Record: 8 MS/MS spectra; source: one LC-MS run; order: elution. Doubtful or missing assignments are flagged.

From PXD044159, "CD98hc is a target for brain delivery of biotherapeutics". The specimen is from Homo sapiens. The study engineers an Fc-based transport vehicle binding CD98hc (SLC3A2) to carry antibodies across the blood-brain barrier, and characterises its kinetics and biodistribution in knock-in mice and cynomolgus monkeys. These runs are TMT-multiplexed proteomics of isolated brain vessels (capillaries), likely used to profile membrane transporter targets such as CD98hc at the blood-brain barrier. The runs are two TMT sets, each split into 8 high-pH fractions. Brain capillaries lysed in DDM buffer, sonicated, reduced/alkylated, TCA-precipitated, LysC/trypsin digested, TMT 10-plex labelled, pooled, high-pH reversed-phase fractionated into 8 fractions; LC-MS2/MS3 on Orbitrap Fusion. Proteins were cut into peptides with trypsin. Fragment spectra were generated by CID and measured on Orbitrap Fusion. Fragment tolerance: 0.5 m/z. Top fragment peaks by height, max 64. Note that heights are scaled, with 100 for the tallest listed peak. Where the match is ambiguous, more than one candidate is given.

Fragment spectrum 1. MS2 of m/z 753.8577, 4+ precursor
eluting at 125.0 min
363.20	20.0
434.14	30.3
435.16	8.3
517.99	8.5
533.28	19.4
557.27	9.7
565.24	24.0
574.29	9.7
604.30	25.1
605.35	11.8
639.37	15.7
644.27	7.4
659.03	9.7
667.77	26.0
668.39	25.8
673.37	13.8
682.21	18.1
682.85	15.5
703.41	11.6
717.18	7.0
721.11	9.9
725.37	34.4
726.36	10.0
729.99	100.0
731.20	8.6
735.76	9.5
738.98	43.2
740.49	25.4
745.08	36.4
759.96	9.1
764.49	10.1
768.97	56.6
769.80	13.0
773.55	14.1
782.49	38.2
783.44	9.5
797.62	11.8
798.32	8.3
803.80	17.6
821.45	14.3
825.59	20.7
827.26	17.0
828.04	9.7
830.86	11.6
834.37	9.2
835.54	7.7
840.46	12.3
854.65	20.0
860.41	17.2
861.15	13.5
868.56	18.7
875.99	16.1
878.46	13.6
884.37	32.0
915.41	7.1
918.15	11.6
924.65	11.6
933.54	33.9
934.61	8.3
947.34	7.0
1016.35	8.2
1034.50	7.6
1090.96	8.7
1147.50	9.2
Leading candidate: (tmt)-GAGAASSTDSLDTLSN(deam)GPEGC(cam)MVAVATSR (95%)
Calculated monoisotopic mass: 3011.4015 Da | Intensity explained: 50% | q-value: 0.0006 | Protein: Neurofilament heavy polypeptide (NEFH, P12036) | Residues the ladder does not order: G1-A5, S7-T8, N16-G17, P18-C21, T27-R29
Peak labels:
363.20	20.0 [y3]
434.14	30.3 [y4]
435.16	8.3 [y4 M+1]
517.99	8.5 [?]
533.28	19.4 [y5]
557.27	9.7 [b5]
565.24	24.0 [?]
574.29	9.7 [?]
604.30	25.1 [y6]
605.35	11.8 [y6 M+1]
639.37	15.7 [?]
644.27	7.4 [b6]
659.03	9.7 [?]
667.77	26.0 [?]
668.39	25.8 [?]
673.37	13.8 [?]
682.21	18.1 [?]
682.85	15.5 [?]
703.41	11.6 [y7]
717.18	7.0 [?]
721.11	9.9 [?]
725.37	34.4 [y14(2+)]
726.36	10.0 [?]
729.99	100.0 [b14-H2O(2+)]
731.20	8.6 [?]
735.76	9.5 [?]
738.98	43.2 [b14(2+)]
740.49	25.4 [?]
745.08	36.4 [?]
759.96	9.1 [?]
764.49	10.1 [?]
768.97	56.6 [y15(2+)]
769.80	13.0 [?]
773.55	14.1 [b15-H2O(2+)]
782.49	38.2 [b15(2+)]
783.44	9.5 [?]
797.62	11.8 [?]
798.32	8.3 [?]
803.80	17.6 [?]
821.45	14.3 [?]
825.59	20.7 [y16(2+)]
827.26	17.0 [?]
828.04	9.7 [?]
830.86	11.6 [?]
834.37	9.2 [y8]
835.54	7.7 [?]
840.46	12.3 [?]
854.65	20.0 [?]
860.41	17.2 [?]
861.15	13.5 [?]
868.56	18.7 [b17(2+)]
875.99	16.1 [y17(2+)]
878.46	13.6 [?]
884.37	32.0 [?]
915.41	7.1 [?]
918.15	11.6 [?]
924.65	11.6 [?]
933.54	33.9 [y18(2+)]
934.61	8.3 [?]
947.34	7.0 [b9]
1016.35	8.2 [?]
1034.50	7.6 [b10]
1090.96	8.7 [y21(2+)]
1147.50	9.2 [b11]

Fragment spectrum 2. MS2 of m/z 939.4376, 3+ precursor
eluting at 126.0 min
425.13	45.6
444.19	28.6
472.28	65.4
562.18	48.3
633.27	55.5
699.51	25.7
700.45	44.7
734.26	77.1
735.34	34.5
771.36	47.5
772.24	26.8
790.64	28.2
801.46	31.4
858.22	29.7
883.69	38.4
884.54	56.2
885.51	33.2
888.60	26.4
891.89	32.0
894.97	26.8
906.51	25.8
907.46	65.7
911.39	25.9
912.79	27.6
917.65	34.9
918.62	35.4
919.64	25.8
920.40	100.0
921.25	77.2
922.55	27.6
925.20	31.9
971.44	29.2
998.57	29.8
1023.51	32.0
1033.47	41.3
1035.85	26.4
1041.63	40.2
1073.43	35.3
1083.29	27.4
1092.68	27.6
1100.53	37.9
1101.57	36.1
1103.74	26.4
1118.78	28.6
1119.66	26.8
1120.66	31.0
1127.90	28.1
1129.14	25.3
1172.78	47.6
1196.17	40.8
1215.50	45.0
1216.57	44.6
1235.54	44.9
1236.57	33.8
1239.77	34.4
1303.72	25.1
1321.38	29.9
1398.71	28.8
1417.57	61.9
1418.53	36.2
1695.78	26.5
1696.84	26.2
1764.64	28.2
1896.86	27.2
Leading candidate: (tmt)-LEPSDLSEDSDYDSIWTAHSYR via the M+1 peak (99%)
Calculated monoisotopic mass: 2814.2823 Da | Intensity explained: 59% | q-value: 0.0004 | Protein: Rho guanine nucleotide exchange factor 7 (ARHGEF7, Q14155) | Residues the ladder does not order: L1-E2, P3-D5, S10-D11
Peak labels:
425.13	45.6 [y3]
444.19	28.6 [a2]
472.28	65.4 [b2]
562.18	48.3 [y4]
633.27	55.5 [y5]
699.51	25.7 [?]
700.45	44.7 [?]
734.26	77.1 [y6]
735.34	34.5 [y6 M+1]
771.36	47.5 [b5]
772.24	26.8 [b5 M+1]
790.64	28.2 [b12(2+)]
801.46	31.4 [?]
858.22	29.7 [y14(2+)]
883.69	38.4 [?]
884.54	56.2 [b6]
885.51	33.2 [b6 M+1]
888.60	26.4 [?]
891.89	32.0 [b14(2+)]
894.97	26.8 [?]
906.51	25.8 [?]
907.46	65.7 [?]
911.39	25.9 [?]
912.79	27.6 [?]
917.65	34.9 [?]
918.62	35.4 [?]
919.64	25.8 [?]
920.40	100.0 [y7]
921.25	77.2 [?]
922.55	27.6 [?]
925.20	31.9 [?]
971.44	29.2 [b7]
998.57	29.8 [?]
1023.51	32.0 [?]
1033.47	41.3 [y8]
1035.85	26.4 [?]
1041.63	40.2 [b16(2+)]
1073.43	35.3 [?]
1083.29	27.4 [?]
1092.68	27.6 [?]
1100.53	37.9 [b8]
1101.57	36.1 [?]
1103.74	26.4 [?]
1118.78	28.6 [?]
1119.66	26.8 [?]
1120.66	31.0 [y9]
1127.90	28.1 [b18(2+)]
1129.14	25.3 [?]
1172.78	47.6 [y20(2+)]
1196.17	40.8 [b19(2+)]
1215.50	45.0 [b9]
1216.57	44.6 [?]
1235.54	44.9 [y10]
1236.57	33.8 [y10 M+1]
1239.77	34.4 [b20(2+)]
1303.72	25.1 [?]
1321.38	29.9 [b21(2+)]
1398.71	28.8 [y11]
1417.57	61.9 [b11]
1418.53	36.2 [b11 M+1]
1695.78	26.5 [b13]
1696.84	26.2 [b13 M+1]
1764.64	28.2 [b14-H2O]
1896.86	27.2 [?]

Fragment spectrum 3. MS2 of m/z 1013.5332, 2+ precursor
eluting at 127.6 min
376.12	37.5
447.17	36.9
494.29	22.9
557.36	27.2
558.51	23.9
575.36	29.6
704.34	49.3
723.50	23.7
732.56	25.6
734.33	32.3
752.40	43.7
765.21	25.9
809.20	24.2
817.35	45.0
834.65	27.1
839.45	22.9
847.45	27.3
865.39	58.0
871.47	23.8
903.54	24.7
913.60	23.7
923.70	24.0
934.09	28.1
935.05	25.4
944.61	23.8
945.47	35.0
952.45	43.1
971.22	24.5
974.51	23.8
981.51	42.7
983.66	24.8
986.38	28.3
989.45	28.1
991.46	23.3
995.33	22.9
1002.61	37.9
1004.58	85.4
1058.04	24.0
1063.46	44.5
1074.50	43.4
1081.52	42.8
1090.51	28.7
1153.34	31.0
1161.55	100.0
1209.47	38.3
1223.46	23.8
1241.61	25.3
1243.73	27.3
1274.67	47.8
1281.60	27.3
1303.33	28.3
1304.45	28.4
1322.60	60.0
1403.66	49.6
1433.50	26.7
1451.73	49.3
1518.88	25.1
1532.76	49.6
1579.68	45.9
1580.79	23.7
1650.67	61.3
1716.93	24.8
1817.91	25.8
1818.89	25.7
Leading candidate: HATALEELSEQLEQAK(tmt) (99%)
Calculated monoisotopic mass: 2025.0581 Da | Intensity explained: 58% | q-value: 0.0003 | Protein: Myosin-10 (MYH10, P35580) | Residues the ladder does not order: H1-A2, A4-L5
Peak labels:
376.12	37.5 [y1]
447.17	36.9 [y2]
494.29	22.9 [b5]
557.36	27.2 [y3-H2O]
558.51	23.9 [?]
575.36	29.6 [y3]
704.34	49.3 [y4]
723.50	23.7 [?]
732.56	25.6 [?]
734.33	32.3 [b7-H2O]
752.40	43.7 [b7]
765.21	25.9 [?]
809.20	24.2 [?]
817.35	45.0 [y5]
834.65	27.1 [?]
839.45	22.9 [?]
847.45	27.3 [?]
865.39	58.0 [b8]
871.47	23.8 [?]
903.54	24.7 [?]
913.60	23.7 [?]
923.70	24.0 [?]
934.09	28.1 [?]
935.05	25.4 [?]
944.61	23.8 [?]
945.47	35.0 [y6]
952.45	43.1 [b9]
971.22	24.5 [?]
974.51	23.8 [?]
981.51	42.7 [?]
983.66	24.8 [?]
986.38	28.3 [?]
989.45	28.1 [?]
991.46	23.3 [?]
995.33	22.9 [?]
1002.61	37.9 [?]
1004.58	85.4 [parent-H2O(2+)]
1058.04	24.0 [?]
1063.46	44.5 [b10-H2O]
1074.50	43.4 [y7]
1081.52	42.8 [b10]
1090.51	28.7 [?]
1153.34	31.0 [?]
1161.55	100.0 [y8]
1209.47	38.3 [b11]
1223.46	23.8 [?]
1241.61	25.3 [?]
1243.73	27.3 [?]
1274.67	47.8 [y9]
1281.60	27.3 [?]
1303.33	28.3 [?]
1304.45	28.4 [?]
1322.60	60.0 [b12]
1403.66	49.6 [y10]
1433.50	26.7 [?]
1451.73	49.3 [b13]
1518.88	25.1 [?]
1532.76	49.6 [y11]
1579.68	45.9 [b14]
1580.79	23.7 [b14 M+1]
1650.67	61.3 [b15]
1716.93	24.8 [y13]
1817.91	25.8 [y14]
1818.89	25.7 [y14 M+1]

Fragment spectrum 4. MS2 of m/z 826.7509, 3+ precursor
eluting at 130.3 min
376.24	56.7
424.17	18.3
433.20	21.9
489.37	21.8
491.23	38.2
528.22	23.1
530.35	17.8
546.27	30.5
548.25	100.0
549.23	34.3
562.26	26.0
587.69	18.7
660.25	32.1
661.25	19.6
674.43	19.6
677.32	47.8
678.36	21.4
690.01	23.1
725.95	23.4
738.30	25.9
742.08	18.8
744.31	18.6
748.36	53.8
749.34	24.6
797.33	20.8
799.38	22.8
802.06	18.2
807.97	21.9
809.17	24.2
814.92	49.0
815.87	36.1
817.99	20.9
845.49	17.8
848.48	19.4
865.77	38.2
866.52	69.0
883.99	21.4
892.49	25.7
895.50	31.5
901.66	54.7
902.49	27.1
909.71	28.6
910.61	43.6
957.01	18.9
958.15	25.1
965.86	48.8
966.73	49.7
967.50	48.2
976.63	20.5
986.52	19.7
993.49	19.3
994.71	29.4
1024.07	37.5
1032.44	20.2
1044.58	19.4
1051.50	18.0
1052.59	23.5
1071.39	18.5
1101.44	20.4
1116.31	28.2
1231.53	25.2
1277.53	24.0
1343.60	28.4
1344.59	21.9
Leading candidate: TFPTVNPSTGEVIC(cam)QVAEGDK(tmt) (99%)
Calculated monoisotopic mass: 2477.2311 Da | Intensity explained: 46% | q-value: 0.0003 | Protein: Aldehyde dehydrogenase, mitochondrial (ALDH2, P05091) | Residues the ladder does not order: T1-V5, P7-S8, T9-E11, V12-I13, C14-Q15
Peak labels:
376.24	56.7 [y1]
424.17	18.3 [y6(2+)]
433.20	21.9 [?]
489.37	21.8 [?]
491.23	38.2 [y2]
528.22	23.1 [b5-H2O]
530.35	17.8 [?]
546.27	30.5 [b5]
548.25	100.0 [y3]
549.23	34.3 [y3 M+1]
562.26	26.0 [?]
587.69	18.7 [?]
660.25	32.1 [b6]
661.25	19.6 [?]
674.43	19.6 [y10(2+)]
677.32	47.8 [y4]
678.36	21.4 [y4 M+1]
690.01	23.1 [?]
725.95	23.4 [?]
738.30	25.9 [?]
742.08	18.8 [?]
744.31	18.6 [?]
748.36	53.8 [y5]
749.34	24.6 [y5 M+1]
797.33	20.8 [?]
799.38	22.8 [?]
802.06	18.2 [?]
807.97	21.9 [?]
809.17	24.2 [?]
814.92	49.0 [?]
815.87	36.1 [?]
817.99	20.9 [y13(2+)]
845.49	17.8 [?]
848.48	19.4 [?]
865.77	38.2 [b16(2+)]
866.52	69.0 [?]
883.99	21.4 [?]
892.49	25.7 [b17-H2O(2+)]
895.50	31.5 [?]
901.66	54.7 [b17(2+)]
902.49	27.1 [?]
909.71	28.6 [?]
910.61	43.6 [?]
957.01	18.9 [b18-H2O(2+)]
958.15	25.1 [?]
965.86	48.8 [b18(2+)]
966.73	49.7 [y16(2+)]
967.50	48.2 [?]
976.63	20.5 [?]
986.52	19.7 [?]
993.49	19.3 [?]
994.71	29.4 [b19(2+)]
1024.07	37.5 [?]
1032.44	20.2 [?]
1044.58	19.4 [?]
1051.50	18.0 [?]
1052.59	23.5 [?]
1071.39	18.5 [?]
1101.44	20.4 [?]
1116.31	28.2 [?]
1231.53	25.2 [y9-NH3]
1277.53	24.0 [?]
1343.60	28.4 [b13]
1344.59	21.9 [b13 M+1]

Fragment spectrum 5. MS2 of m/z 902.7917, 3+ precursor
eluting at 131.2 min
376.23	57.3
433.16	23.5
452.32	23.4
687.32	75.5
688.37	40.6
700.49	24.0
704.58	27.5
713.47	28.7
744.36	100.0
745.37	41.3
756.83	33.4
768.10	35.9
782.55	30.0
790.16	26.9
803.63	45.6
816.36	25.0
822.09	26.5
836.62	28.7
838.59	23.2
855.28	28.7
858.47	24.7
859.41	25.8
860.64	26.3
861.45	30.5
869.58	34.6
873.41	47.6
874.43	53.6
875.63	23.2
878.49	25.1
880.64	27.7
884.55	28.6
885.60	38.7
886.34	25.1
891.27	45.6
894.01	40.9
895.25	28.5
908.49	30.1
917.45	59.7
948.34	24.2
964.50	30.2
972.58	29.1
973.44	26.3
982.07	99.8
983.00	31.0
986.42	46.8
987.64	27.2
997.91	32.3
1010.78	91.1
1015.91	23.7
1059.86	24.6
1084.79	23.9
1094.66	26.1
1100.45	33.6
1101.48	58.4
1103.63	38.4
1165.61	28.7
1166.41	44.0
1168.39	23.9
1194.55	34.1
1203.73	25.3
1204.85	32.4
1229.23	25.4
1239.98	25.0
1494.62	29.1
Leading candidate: VEAPSLDVHMDSPDINIEGPDVK(tmt) (99%)
Calculated monoisotopic mass: 2705.3421 Da | Intensity explained: 42% | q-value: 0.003 | Protein: Neuroblast differentiation-associated protein AHNAK (AHNAK, Q09666) | Residues the ladder does not order: V1-E2, A3-D7, V8-D11, P13-I15, P20-V22
Peak labels:
376.23	57.3 [y1]
433.16	23.5 [?]
452.32	23.4 [?]
687.32	75.5 [y4]
688.37	40.6 [y4 M+1]
700.49	24.0 [?]
704.58	27.5 [?]
713.47	28.7 [y11(2+)]
744.36	100.0 [y5]
745.37	41.3 [y5 M+1]
756.83	33.4 [y12(2+)]
768.10	35.9 [?]
782.55	30.0 [?]
790.16	26.9 [?]
803.63	45.6 [?]
816.36	25.0 [?]
822.09	26.5 [?]
836.62	28.7 [?]
838.59	23.2 [?]
855.28	28.7 [?]
858.47	24.7 [?]
859.41	25.8 [?]
860.64	26.3 [b16(2+)]
861.45	30.5 [?]
869.58	34.6 [?]
873.41	47.6 [y6]
874.43	53.6 [?]
875.63	23.2 [?]
878.49	25.1 [?]
880.64	27.7 [?]
884.55	28.6 [?]
885.60	38.7 [?]
886.34	25.1 [?]
891.27	45.6 [?]
894.01	40.9 [?]
895.25	28.5 [?]
908.49	30.1 [b17-H2O(2+)]
917.45	59.7 [b17(2+)]
948.34	24.2 [b9 or y15(2+)]
964.50	30.2 [?]
972.58	29.1 [?]
973.44	26.3 [?]
982.07	99.8 [b18(2+)]
983.00	31.0 [?]
986.42	46.8 [y7]
987.64	27.2 [?]
997.91	32.3 [y16(2+)]
1010.78	91.1 [b19(2+)]
1015.91	23.7 [?]
1059.86	24.6 [?]
1084.79	23.9 [?]
1094.66	26.1 [?]
1100.45	33.6 [y8]
1101.48	58.4 [?]
1103.63	38.4 [?]
1165.61	28.7 [?]
1166.41	44.0 [b22(2+)]
1168.39	23.9 [?]
1194.55	34.1 [b11]
1203.73	25.3 [?]
1204.85	32.4 [?]
1229.23	25.4 [?]
1239.98	25.0 [y21(2+)]
1494.62	29.1 [?]

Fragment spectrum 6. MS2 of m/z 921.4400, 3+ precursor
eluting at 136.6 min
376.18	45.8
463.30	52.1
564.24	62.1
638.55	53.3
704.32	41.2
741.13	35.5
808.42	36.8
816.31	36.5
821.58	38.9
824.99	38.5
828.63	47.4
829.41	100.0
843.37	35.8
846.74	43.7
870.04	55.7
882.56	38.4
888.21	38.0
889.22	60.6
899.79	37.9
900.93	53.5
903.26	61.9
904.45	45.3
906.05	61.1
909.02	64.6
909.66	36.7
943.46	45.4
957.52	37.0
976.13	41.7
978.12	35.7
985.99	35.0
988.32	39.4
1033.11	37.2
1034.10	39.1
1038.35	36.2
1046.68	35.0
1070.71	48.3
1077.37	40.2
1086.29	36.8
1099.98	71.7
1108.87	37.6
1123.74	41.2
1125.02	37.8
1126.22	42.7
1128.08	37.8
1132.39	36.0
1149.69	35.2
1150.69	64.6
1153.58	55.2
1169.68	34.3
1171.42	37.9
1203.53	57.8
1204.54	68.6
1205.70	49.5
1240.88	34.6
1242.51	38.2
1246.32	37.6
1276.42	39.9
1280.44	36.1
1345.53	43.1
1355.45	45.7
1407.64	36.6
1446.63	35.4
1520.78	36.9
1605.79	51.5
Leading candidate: DQLEAHIQAAQAMLAM(ox)DTDETSK(tmt) (95%)
Calculated monoisotopic mass: 2761.3102 Da | Intensity explained: 29% | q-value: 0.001 | Protein: Laminin subunit alpha-5 (LAMA5, O15230) | Residues the ladder does not order: D1-L3, E4-A10, Q11-A12, D17-T18, D19-E20
Peak labels:
376.18	45.8 [y1]
463.30	52.1 [y2]
564.24	62.1 [y3]
638.55	53.3 [?]
704.32	41.2 [b13(2+)]
741.13	35.5 [?]
808.42	36.8 [y5]
816.31	36.5 [?]
821.58	38.9 [?]
824.99	38.5 [?]
828.63	47.4 [?]
829.41	100.0 [?]
843.37	35.8 [y13(2+)]
846.74	43.7 [?]
870.04	55.7 [b16(2+)]
882.56	38.4 [?]
888.21	38.0 [?]
889.22	60.6 [?]
899.79	37.9 [?]
900.93	53.5 [?]
903.26	61.9 [?]
904.45	45.3 [?]
906.05	61.1 [?]
909.02	64.6 [?]
909.66	36.7 [?]
943.46	45.4 [?]
957.52	37.0 [?]
976.13	41.7 [?]
978.12	35.7 [b18(2+) or y16(2+)]
985.99	35.0 [?]
988.32	39.4 [?]
1033.11	37.2 [?]
1034.10	39.1 [?]
1038.35	36.2 [?]
1046.68	35.0 [?]
1070.71	48.3 [?]
1077.37	40.2 [b10]
1086.29	36.8 [?]
1099.98	71.7 [b20(2+)]
1108.87	37.6 [?]
1123.74	41.2 [?]
1125.02	37.8 [?]
1126.22	42.7 [?]
1128.08	37.8 [?]
1132.39	36.0 [?]
1149.69	35.2 [?]
1150.69	64.6 [b21(2+)]
1153.58	55.2 [?]
1169.68	34.3 [?]
1171.42	37.9 [y8]
1203.53	57.8 [y20(2+)]
1204.54	68.6 [?]
1205.70	49.5 [?]
1240.88	34.6 [?]
1242.51	38.2 [y9]
1246.32	37.6 [?]
1276.42	39.9 [b12]
1280.44	36.1 [?]
1345.53	43.1 [?]
1355.45	45.7 [y10]
1407.64	36.6 [b13]
1446.63	35.4 [?]
1520.78	36.9 [b14]
1605.79	51.5 [?]

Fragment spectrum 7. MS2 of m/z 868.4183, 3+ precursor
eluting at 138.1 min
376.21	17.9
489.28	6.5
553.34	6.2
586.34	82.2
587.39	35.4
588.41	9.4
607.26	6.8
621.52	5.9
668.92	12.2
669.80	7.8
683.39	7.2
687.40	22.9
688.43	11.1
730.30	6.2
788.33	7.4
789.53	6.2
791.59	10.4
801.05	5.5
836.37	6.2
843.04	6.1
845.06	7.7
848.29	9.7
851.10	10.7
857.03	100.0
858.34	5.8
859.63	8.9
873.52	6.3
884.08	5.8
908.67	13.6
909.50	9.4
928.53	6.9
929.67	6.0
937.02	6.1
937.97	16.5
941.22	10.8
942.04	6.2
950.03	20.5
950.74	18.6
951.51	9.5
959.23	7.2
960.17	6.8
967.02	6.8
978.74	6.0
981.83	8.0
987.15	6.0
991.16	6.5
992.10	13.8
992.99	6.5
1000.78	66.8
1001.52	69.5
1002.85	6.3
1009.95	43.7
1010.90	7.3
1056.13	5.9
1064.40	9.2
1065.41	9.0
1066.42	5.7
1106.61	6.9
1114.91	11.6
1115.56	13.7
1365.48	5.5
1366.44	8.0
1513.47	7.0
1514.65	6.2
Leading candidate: M(ox)QEAMTQEVSDVFSDTTTPIK(tmt) (55%); alternatively MQEAM(ox)TQEVSDVFSDTTTPIK(tmt) (40%)
Protein: Vinculin (VCL, P18206)
Peak labels under the best match:
376.21	17.9 [y1]
489.28	6.5 [y2]
553.34	6.2 [?]
586.34	82.2 [y3]
587.39	35.4 [y3 M+1]
588.41	9.4 [?]
607.26	6.8 [b5]
621.52	5.9 [?]
668.92	12.2 [?]
669.80	7.8 [?]
683.39	7.2 [b12(2+)]
687.40	22.9 [y4]
688.43	11.1 [y4 M+1]
730.30	6.2 [?]
788.33	7.4 [y5]
789.53	6.2 [?]
791.59	10.4 [b14-H2O(2+)]
801.05	5.5 [?]
836.37	6.2 [b7]
843.04	6.1 [?]
845.06	7.7 [?]
848.29	9.7 [?]
851.10	10.7 [?]
857.03	100.0 [?]
858.34	5.8 [?]
859.63	8.9 [?]
873.52	6.3 [?]
884.08	5.8 [?]
908.67	13.6 [b16(2+)]
909.50	9.4 [?]
928.53	6.9 [?]
929.67	6.0 [?]
937.02	6.1 [?]
937.97	16.5 [?]
941.22	10.8 [?]
942.04	6.2 [?]
950.03	20.5 [b17-H2O(2+)]
950.74	18.6 [?]
951.51	9.5 [?]
959.23	7.2 [?]
960.17	6.8 [?]
967.02	6.8 [?]
978.74	6.0 [?]
981.83	8.0 [?]
987.15	6.0 [?]
991.16	6.5 [?]
992.10	13.8 [?]
992.99	6.5 [?]
1000.78	66.8 [b18-H2O(2+)]
1001.52	69.5 [?]
1002.85	6.3 [?]
1009.95	43.7 [?]
1010.90	7.3 [?]
1056.13	5.9 [?]
1064.40	9.2 [b9]
1065.41	9.0 [?]
1066.42	5.7 [?]
1106.61	6.9 [?]
1114.91	11.6 [b20(2+)]
1115.56	13.7 [?]
1365.48	5.5 [b12]
1366.44	8.0 [?]
1513.47	7.0 [?]
1514.65	6.2 [?]

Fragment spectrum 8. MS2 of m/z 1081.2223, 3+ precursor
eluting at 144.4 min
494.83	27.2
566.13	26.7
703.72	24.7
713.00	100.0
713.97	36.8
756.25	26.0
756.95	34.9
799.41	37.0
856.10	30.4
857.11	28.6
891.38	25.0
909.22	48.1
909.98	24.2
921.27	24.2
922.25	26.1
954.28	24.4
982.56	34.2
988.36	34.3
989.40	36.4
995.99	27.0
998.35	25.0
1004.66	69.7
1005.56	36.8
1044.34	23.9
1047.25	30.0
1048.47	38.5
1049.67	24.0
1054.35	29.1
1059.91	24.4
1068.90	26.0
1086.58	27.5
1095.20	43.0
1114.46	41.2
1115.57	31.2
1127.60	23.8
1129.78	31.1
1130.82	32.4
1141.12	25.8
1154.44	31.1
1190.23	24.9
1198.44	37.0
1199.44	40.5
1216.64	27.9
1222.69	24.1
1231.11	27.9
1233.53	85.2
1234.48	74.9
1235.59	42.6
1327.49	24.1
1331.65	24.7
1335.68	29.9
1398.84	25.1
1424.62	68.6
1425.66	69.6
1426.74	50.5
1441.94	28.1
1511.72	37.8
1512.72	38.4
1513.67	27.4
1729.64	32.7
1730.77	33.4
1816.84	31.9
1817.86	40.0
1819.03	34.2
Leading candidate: (tmt)-EPEEGTLTFPAQSLSPEPLPQEEEK(tmt) via the M+1 peak (95%); alternatively (tmt)-EPEEGTLTFPAQ(deam)SLSPEPLPQEEEK(tmt) (5%)
Calculated monoisotopic mass: 3239.6491 Da | Intensity explained: 43% | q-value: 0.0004 | Protein: Amyloid beta precursor protein binding family B member 1 (APBB1, O00213) | Residues the ladder does not order: P2-F9, P10-L14, P18-L19, Q21-K25
Peak labels under the best match:
494.83	27.2 [y6(2+)]
566.13	26.7 [?]
703.72	24.7 [?]
713.00	100.0 [y10(2+)]
713.97	36.8 [?]
756.25	26.0 [y11(2+) or b12-H2O(2+)]
756.95	34.9 [?]
799.41	37.0 [?]
856.10	30.4 [?]
857.11	28.6 [?]
891.38	25.0 [y5]
909.22	48.1 [b15(2+)]
909.98	24.2 [?]
921.27	24.2 [?]
922.25	26.1 [?]
954.28	24.4 [?]
982.56	34.2 [?]
988.36	34.3 [y6]
989.40	36.4 [?]
995.99	27.0 [y16-NH3(2+) or y16-H2O(2+)]
998.35	25.0 [?]
1004.66	69.7 [y16(2+)]
1005.56	36.8 [?]
1044.34	23.9 [?]
1047.25	30.0 [?]
1048.47	38.5 [?]
1049.67	24.0 [?]
1054.35	29.1 [?]
1059.91	24.4 [?]
1068.90	26.0 [y17-H2O(2+)]
1086.58	27.5 [?]
1095.20	43.0 [?]
1114.46	41.2 [?]
1115.57	31.2 [?]
1127.60	23.8 [?]
1129.78	31.1 [?]
1130.82	32.4 [?]
1141.12	25.8 [?]
1154.44	31.1 [?]
1190.23	24.9 [?]
1198.44	37.0 [y8]
1199.44	40.5 [?]
1216.64	27.9 [?]
1222.69	24.1 [?]
1231.11	27.9 [?]
1233.53	85.2 [b9]
1234.48	74.9 [b9 M+1]
1235.59	42.6 [?]
1327.49	24.1 [y9]
1331.65	24.7 [?]
1335.68	29.9 [?]
1398.84	25.1 [?]
1424.62	68.6 [y10]
1425.66	69.6 [y10 M+1]
1426.74	50.5 [?]
1441.94	28.1 [y24(2+)]
1511.72	37.8 [y11]
1512.72	38.4 [y11 M+1]
1513.67	27.4 [?]
1729.64	32.7 [b14]
1730.77	33.4 [b14 M+1]
1816.84	31.9 [b15]
1817.86	40.0 [b15 M+1]
1819.03	34.2 [?]